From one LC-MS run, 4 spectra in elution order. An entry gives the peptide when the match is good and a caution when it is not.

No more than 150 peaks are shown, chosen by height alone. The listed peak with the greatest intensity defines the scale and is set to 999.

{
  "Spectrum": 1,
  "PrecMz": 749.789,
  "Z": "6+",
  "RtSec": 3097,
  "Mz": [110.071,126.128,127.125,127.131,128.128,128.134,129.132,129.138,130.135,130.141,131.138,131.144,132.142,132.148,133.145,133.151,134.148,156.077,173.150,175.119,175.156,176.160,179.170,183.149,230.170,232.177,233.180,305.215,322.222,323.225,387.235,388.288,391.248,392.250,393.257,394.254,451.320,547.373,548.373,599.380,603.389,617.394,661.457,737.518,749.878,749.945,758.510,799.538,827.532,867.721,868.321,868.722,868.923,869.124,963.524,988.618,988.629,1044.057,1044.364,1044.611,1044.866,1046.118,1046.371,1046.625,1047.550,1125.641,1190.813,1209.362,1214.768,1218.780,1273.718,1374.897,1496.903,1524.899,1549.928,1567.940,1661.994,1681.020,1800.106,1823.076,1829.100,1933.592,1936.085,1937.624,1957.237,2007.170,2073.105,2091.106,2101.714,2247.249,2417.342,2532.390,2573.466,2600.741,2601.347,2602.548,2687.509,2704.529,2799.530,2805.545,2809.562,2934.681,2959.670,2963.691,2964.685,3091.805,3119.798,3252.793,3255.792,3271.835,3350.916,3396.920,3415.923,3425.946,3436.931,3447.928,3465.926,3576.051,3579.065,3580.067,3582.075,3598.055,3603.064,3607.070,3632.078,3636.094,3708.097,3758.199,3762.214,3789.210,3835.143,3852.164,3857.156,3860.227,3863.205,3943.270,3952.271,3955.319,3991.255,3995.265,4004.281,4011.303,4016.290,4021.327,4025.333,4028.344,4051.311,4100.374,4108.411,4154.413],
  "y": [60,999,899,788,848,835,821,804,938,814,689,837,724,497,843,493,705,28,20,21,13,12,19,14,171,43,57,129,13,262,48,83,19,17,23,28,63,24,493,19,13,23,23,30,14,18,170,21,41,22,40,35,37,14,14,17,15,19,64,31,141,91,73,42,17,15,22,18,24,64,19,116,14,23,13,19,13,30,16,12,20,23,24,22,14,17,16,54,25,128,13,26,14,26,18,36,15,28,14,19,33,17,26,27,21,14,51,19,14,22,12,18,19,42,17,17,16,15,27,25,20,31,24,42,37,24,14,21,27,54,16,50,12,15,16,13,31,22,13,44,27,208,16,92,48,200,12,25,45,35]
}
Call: [TMTpro]-YSGLQPHVVVLVATVRALK[TMTpro]M[Oxidation]HGGGPTVTAGLPLPK[TMTpro] at M+1
Match confidence: 50%
Competing matches: none close
Marked peaks:
126.128  tag reporter
130.135  tag reporter
127.125  tag reporter
128.128  tag reporter
133.145  tag reporter
131.144  tag reporter
128.134  tag reporter
129.132  tag reporter
130.141  tag reporter
129.138  tag reporter
127.131  tag reporter
132.142  tag reporter
134.148  tag reporter
131.138  tag reporter
132.148  tag reporter
133.151  tag reporter
548.373  y2+
758.510  y4+
305.215  cleaved tag
451.320  y1+
110.071  H immonium
661.457  y3+
2007.170  b16-NH3+

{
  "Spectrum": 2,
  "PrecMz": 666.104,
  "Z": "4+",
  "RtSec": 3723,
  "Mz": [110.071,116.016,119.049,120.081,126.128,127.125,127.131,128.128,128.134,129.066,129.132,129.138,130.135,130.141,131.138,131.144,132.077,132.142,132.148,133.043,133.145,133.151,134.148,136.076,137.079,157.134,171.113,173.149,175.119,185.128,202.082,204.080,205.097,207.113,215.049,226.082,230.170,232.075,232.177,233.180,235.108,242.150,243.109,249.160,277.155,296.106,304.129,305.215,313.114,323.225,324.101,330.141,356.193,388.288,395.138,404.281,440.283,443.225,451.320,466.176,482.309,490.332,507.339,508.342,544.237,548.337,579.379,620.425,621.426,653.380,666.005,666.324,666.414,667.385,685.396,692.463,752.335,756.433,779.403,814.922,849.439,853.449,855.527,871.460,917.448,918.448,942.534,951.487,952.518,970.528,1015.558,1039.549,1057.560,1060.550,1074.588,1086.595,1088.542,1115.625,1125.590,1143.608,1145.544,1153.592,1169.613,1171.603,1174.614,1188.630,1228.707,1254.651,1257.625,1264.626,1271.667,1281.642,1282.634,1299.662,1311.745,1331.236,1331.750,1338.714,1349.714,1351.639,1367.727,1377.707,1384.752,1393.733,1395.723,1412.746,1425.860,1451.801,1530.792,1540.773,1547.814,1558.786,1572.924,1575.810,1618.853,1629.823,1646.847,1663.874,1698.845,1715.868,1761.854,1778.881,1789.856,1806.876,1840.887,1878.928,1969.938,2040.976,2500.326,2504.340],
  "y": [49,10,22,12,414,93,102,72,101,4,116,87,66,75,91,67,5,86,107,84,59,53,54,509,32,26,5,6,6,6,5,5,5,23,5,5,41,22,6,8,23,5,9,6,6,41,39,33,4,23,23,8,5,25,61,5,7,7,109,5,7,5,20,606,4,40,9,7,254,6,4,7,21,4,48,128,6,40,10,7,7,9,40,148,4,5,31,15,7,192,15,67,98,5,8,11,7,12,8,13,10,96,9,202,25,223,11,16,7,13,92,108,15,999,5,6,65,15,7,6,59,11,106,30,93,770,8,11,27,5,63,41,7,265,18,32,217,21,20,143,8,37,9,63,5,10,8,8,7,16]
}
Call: K[TMTpro]DHADVSNQLYAC[Carbamidomethyl]YAIGK[TMTpro]
Match confidence: 99%
Competing matches: none close
Marked peaks:
1299.662  b9+
1412.746  b10+
508.342  y2+
136.076  Y immonium
126.128  tag reporter
1575.810  b11+
621.426  y3+
1646.847  b12+
1171.603  b8+
970.528  b6+
871.460  b5+
692.463  y4+
129.132  tag reporter
451.320  y1+
1281.642  b9-H2O+
132.148  tag reporter
1384.752  a10+
127.131  tag reporter
128.134  tag reporter
1057.560  b7+
1153.592  b8-H2O+
1395.723  b10-NH3+
127.125  tag reporter
1271.667  a9+
131.138  tag reporter
129.138  tag reporter
132.142  tag reporter
133.043  C(cam) immonium
130.141  tag reporter
128.128  tag reporter
131.144  tag reporter
1039.549  b7-H2O+
130.135  tag reporter
1806.876  b13+
1547.814  a11+
395.138  internal YAC[Carbamidomethyl]
133.145  tag reporter
134.148  tag reporter
133.151  tag reporter
110.071  H immonium
685.396  b3+
1558.786  b11-NH3+
296.106  internal C[Carbamidomethyl]Y-CO
756.433  b4+
855.527  y5+
548.337  b2+
1778.881  a13+
305.215  cleaved tag
1629.823  b12-NH3+
137.079  Y immonium isotope
942.534  a6+
157.134  internal AI-CO
207.113  internal YA-CO
324.101  internal C[Carbamidomethyl]Y
235.108  internal YA
232.075  internal AC[Carbamidomethyl]
1618.853  a12+
1015.558  y6+
1143.608  a8+
1086.595  y7+
779.403  b11-H2O++
853.449  b5-H2O+
243.109  internal NQ
1789.856  b13-NH3+
330.141  internal SNQ
2040.976  b15+
1969.938  b14+
952.518  b6-H2O+
443.225  internal SNQL
814.922  b12-H2O++
249.160  internal LY-CO
277.155  internal LY
185.128  internal AI
171.113  internal IG
490.332  y2-H2O+
204.080  internal AC[Carbamidomethyl]-CO
242.150  internal QL
202.082  internal SN
356.193  internal NQL
466.176  internal AC[Carbamidomethyl]YA

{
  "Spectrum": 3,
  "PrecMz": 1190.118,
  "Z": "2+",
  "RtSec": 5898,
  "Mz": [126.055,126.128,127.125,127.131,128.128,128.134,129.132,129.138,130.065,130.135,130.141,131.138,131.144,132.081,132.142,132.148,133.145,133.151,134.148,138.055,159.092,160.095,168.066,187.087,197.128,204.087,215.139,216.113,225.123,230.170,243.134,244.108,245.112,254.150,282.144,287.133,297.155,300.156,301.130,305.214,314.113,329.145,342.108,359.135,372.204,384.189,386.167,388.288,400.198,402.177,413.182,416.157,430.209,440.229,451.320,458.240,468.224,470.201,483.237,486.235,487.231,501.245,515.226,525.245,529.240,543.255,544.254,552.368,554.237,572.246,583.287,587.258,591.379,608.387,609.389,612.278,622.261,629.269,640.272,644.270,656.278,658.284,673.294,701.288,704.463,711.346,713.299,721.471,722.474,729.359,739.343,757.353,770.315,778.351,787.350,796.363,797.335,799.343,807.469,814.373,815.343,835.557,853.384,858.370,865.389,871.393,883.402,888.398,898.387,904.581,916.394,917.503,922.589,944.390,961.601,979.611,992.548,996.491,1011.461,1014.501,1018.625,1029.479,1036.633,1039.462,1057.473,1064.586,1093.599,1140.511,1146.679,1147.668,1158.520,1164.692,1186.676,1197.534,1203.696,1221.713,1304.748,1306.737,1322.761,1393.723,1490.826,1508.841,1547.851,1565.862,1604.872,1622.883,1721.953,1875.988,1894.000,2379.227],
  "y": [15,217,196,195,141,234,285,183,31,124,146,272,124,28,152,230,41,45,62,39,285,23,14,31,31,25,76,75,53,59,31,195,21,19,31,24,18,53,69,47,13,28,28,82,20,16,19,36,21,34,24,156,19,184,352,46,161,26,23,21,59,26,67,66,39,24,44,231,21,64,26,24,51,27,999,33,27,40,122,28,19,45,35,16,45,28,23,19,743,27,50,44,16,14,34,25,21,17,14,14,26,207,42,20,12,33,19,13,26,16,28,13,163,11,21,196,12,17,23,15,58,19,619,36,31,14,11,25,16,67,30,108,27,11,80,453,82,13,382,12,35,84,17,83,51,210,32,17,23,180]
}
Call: EIGWGDVGGWTGQGGSILGTK[TMTpro]
Match confidence: 99%
Competing matches: none close
Marked peaks:
609.389  y3+
722.474  y4+
1036.633  y8+
1221.713  y10+
1322.761  y11+
451.320  y1+
159.092  W immonium
129.132  tag reporter
131.138  tag reporter
128.134  tag reporter
552.368  y2+
132.148  tag reporter
126.128  tag reporter
1622.883  y14+
835.557  y5+
127.125  tag reporter
979.611  y7+
244.108  internal GW
127.131  tag reporter
129.138  tag reporter
2379.227  precursor+
922.589  y6+
468.224  b4-H2O+
416.157  internal GWGD
132.142  tag reporter
130.141  tag reporter
128.128  tag reporter
130.135  tag reporter
131.144  tag reporter
640.272  b6-H2O+
1164.692  y9+
1508.841  y12+
1565.862  y13+
359.135  internal WGD
1304.748  y11-H2O+
1203.696  y10-H2O+
215.139  a2+
216.113  internal GW-CO
301.130  internal GWG
1147.668  y9-NH3+
525.245  b5-H2O+
134.148  tag reporter
1018.625  y8-H2O+
225.123  b2-H2O+
300.156  b3+
591.379  y3-H2O+
1604.872  y14-H2O+
739.343  b7-H2O+
305.214  cleaved tag
458.240  a4+
133.151  tag reporter
658.284  b6+
704.463  y4-H2O+
757.353  b7+
853.384  b9-H2O+
133.145  tag reporter
1039.462  b10-H2O+
1490.826  y12-H2O+
402.177  internal GGWT
871.393  b9+
1721.953  y15+
1057.473  b10+
282.144  b3-H2O+
243.134  b2+
1158.520  b11+
329.145  internal GDVG
729.359  a7+
1140.511  b11-H2O+
796.363  b8-H2O+
287.133  internal TGQ
543.255  b5+
1894.000  y17+
160.095  W immonium isotope
961.601  y7-H2O+
486.235  b4+
245.112  internal GW isotope
400.198  internal VGGW
1029.479  a10+
1875.988  y17-H2O+
1547.851  y13-H2O+
904.581  y6-H2O+
1146.679  y9-H2O+
814.373  b8+
1197.534  b12-H2O+

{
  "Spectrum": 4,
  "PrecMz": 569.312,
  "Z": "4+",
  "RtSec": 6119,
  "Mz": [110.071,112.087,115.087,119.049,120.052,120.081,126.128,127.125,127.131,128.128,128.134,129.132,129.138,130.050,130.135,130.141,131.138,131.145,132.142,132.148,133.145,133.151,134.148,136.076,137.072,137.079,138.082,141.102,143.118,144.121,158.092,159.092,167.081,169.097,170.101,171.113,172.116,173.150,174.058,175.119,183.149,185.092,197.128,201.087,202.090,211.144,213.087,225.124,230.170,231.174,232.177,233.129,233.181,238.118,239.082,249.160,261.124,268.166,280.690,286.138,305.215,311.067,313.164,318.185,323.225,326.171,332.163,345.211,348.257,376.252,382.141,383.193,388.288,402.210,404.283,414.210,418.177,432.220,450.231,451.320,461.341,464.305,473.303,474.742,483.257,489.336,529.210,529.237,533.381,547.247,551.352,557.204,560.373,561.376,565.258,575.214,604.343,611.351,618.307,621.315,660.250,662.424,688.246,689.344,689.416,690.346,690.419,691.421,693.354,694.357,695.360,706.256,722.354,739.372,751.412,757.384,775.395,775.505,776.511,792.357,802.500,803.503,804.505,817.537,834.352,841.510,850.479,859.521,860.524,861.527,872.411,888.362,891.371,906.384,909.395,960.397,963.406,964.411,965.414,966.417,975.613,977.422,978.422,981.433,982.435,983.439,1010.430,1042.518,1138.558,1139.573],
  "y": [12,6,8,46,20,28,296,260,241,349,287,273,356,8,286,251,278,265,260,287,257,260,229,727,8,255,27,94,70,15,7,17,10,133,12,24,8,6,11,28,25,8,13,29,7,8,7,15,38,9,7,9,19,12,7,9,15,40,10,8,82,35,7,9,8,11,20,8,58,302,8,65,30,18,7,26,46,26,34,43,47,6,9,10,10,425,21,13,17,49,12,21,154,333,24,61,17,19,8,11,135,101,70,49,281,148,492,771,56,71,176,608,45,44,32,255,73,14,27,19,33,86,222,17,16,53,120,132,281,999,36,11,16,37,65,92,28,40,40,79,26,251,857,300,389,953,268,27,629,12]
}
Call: not identified

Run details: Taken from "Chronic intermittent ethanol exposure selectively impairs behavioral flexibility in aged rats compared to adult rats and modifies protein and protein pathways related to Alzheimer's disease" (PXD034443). Species of origin: Rattus norvegicus. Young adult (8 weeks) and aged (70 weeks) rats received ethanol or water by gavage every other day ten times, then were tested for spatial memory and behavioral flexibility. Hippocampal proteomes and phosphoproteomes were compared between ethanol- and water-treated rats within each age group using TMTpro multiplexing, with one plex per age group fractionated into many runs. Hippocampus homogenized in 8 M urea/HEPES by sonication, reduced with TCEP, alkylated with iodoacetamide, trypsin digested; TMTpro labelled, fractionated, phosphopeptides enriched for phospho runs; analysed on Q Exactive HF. Conditions of this sample: material: hippocampus; time: young adult (8 weeks old at start); tmt mix: ethanol gavage and water gavage rats; fraction: 2. The sample was digested using trypsin. The experiment used Q Exactive HF as its mass spectrometer.